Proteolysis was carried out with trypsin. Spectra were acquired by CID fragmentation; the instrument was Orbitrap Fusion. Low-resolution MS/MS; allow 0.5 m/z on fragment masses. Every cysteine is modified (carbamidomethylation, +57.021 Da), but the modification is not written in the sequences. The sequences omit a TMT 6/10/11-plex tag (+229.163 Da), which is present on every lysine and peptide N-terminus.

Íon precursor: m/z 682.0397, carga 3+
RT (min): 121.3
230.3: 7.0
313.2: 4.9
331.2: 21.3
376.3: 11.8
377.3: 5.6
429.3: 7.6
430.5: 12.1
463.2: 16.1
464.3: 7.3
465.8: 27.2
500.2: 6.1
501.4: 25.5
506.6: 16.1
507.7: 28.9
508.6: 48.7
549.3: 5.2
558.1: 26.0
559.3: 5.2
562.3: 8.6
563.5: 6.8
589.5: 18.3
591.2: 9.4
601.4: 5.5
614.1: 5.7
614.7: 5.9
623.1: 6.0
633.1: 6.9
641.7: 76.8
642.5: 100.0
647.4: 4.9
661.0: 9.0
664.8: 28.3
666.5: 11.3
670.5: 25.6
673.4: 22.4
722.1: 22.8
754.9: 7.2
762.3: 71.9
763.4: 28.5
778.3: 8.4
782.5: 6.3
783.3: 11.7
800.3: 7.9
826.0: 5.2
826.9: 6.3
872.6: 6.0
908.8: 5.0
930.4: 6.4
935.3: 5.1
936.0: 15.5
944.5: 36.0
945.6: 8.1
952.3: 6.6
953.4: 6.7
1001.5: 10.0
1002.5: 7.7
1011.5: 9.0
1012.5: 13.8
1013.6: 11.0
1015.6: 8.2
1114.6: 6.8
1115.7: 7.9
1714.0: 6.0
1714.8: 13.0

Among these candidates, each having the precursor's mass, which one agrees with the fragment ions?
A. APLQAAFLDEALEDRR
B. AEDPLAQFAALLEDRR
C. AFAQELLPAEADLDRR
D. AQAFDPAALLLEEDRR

AQAFDPAALLLEEDRR, listed as D. Number of matched b and y ions: 4 for A, 7 for B, 9 for C and 14 for D.

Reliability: confident, 99%
Peaks accounted for: y2-H2O (313.2), y2 (331.2), b2 (429.3), b6++ (430.5), y7++ or b7++ (465.8), b3 (500.2), b8++ (501.4), y9++ or b9++ (558.1), y11-H2O++ (633.1), y11++ (641.7), b4 (647.4), b5 (762.3), b5 isotope (763.4), y15++ (872.6), b15++ (936.0), b8 (1001.5), b8 isotope (1002.5), b14 (1714.0)